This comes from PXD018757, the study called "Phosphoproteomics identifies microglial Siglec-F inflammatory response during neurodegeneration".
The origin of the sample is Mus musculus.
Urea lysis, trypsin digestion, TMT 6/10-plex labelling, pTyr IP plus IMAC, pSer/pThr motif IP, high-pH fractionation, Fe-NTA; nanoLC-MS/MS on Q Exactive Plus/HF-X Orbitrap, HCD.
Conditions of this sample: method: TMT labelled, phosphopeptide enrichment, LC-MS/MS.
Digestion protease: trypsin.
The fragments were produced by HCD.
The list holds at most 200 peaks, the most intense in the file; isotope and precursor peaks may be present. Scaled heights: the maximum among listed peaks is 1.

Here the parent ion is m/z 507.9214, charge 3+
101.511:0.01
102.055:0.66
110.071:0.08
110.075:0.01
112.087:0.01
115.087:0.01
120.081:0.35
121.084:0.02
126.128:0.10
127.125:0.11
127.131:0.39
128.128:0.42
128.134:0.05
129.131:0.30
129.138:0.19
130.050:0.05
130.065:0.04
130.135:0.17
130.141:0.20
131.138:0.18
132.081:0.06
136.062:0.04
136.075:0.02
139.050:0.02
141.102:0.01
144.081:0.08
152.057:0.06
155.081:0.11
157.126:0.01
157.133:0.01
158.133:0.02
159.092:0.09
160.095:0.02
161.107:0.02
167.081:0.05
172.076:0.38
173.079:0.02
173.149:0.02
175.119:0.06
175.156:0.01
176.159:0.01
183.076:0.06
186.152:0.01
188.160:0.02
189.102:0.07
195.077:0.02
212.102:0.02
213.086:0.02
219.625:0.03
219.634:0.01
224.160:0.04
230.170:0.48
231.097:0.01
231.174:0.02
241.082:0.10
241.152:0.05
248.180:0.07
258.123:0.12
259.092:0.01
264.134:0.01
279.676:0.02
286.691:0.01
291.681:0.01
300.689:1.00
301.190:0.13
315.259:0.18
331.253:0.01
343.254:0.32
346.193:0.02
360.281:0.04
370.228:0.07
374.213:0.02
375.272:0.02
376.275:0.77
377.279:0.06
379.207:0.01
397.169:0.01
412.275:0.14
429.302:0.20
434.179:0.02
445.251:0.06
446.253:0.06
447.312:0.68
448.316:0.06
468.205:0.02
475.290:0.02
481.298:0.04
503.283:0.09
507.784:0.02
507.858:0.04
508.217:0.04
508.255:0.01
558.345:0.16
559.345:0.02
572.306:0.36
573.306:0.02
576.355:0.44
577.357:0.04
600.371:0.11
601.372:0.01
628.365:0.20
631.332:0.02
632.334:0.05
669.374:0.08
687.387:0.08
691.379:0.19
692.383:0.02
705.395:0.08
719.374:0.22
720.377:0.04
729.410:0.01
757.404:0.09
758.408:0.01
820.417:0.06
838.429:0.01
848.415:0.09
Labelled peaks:
ion	m/z
imm E	102.06
imm F	120.08
imm F M+1	121.08
reporter	126.13
reporter	127.13
reporter	127.13
reporter	128.13
reporter	128.13
reporter	129.13
reporter	129.14
reporter	130.14
reporter	130.14
reporter	131.14
y2^2+	224.16
intact tag	230.17
int EE-CO	231.10
intact tag M+1	231.17
int EE-H2O	241.08
int EE	259.09
y3-H2O^2+	279.68
a1	315.26
b1	343.25
y1	376.28
y1 M+1	377.28
y2-H2O	429.30
y2	447.31
y2 M+1	448.32
a2	475.29
b2	503.28
y3-H2O	558.35
y3-H2O M+1	559.35
b3-H3PO4	572.31
b3-H3PO4 M+1	573.31
y3	576.36
y3 M+1	577.36
y4-H2O	687.39
y4	705.40
b4-H3PO4	719.37
b4-H3PO4 M+1	720.38
b5-H3PO4	848.42
Sequences that fit:
  [TMT6plex]-IC[Carbamidomethyl]S[Phospho]FEEAK[TMT6plex] | 0.99
Formula: C58[13C]8H107N12[15N]2O22PS; Precursor error: +4.7 ppm; Matched intensity: 63%; Measured neutral mass: 1520.742 Da; Stretches of unproven order: S3-F4